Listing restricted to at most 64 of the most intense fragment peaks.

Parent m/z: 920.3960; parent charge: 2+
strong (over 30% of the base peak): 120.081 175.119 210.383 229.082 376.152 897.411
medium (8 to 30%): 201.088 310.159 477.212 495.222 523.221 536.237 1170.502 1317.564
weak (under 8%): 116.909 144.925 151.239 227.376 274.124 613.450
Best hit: [+26.0157]-SDFFFGTDPFSEFDR (40%)
Observed mass: 1838.777 Da
Matched peaks: [(120.081, "immonium F"), (175.119, "y1"), (201.088, "a2"), (229.082, "b2"), (376.152, "b3"), (495.222, "a4"), (523.221, "b4"), (897.411, "y7"), (1170.502, "y10"), (1317.564, "y11")]

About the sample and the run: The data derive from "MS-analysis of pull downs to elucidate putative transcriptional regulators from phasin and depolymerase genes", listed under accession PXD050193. Species of origin: Cupriavidus necator H16. Proteolysis was carried out with trypsin. These spectra were measured on Q Exactive HF. Processing: isotope clusters collapsed and converted to charge 1; other peaks left as measured.